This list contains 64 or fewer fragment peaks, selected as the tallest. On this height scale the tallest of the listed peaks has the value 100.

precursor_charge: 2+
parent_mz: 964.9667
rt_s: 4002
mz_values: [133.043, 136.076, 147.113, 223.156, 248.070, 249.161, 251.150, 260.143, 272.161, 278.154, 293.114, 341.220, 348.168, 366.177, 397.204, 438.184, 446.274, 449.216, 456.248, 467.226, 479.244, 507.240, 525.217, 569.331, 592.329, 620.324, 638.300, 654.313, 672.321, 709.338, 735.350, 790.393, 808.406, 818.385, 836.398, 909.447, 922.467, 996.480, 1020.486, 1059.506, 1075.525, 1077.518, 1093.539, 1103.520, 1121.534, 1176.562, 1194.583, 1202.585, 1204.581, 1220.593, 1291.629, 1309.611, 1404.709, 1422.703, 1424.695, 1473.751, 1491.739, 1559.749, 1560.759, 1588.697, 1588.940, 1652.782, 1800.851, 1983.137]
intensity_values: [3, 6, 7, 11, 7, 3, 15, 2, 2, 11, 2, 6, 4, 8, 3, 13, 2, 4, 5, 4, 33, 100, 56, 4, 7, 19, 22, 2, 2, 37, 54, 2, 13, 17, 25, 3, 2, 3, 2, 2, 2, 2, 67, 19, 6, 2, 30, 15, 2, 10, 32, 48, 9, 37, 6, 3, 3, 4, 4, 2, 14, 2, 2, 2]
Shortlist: {"C(+39.99)IIHLDTPSTVAISC(+57.02)MK": 0.70}
Neutral mass: 1927.919 Da
Assigned peaks:
y1 +K	147.113
y2 +M	278.154
y3 +C(+57.02)	438.184
y4 +S	525.217
y5 +I	638.300
y6 +A	709.338
y7 +V	808.406
y8 +T	909.447
y9 +S	996.480
y10 +P	1093.539
y11 +T	1194.583
y12 +D	1309.611
y13 +L	1422.703
y14 +H	1559.749
b4	507.240
b5 +L	620.324
b6 +D	735.350
b7 +T	836.398
b8^2+ +P	467.226
b9 +S	1020.486
b10 +T	1121.534
b11 +V	1220.593
b12 +A	1291.629
b13 +I	1404.709
b14 +S	1491.739
y2-H2O	260.143
y7-H2O	790.393
y10-H2O	1075.525
y11-H2O	1176.562
b7-H2O	818.385
b10-H2O	1103.520
b11-H2O	1202.585
b14-H2O	1473.751
a4	479.244
a5	592.329
int(IH-CO)	223.156
int(SC(+57.02))	248.070
int(IH)	251.150
int(TVA)	272.161
int(HLD)	366.177
int(PSTVA)	456.248
int(PSTVAI)	569.331
immonium C(cam)	133.043
y14 13C	1560.759

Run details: Species of origin: Schistosoma mansoni. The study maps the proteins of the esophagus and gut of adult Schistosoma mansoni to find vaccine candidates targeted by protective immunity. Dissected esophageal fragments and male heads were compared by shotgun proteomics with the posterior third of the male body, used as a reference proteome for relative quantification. Experimental condition: material: esophageal fragment; time: adult, 45 days after mouse infection. Protease: trypsin.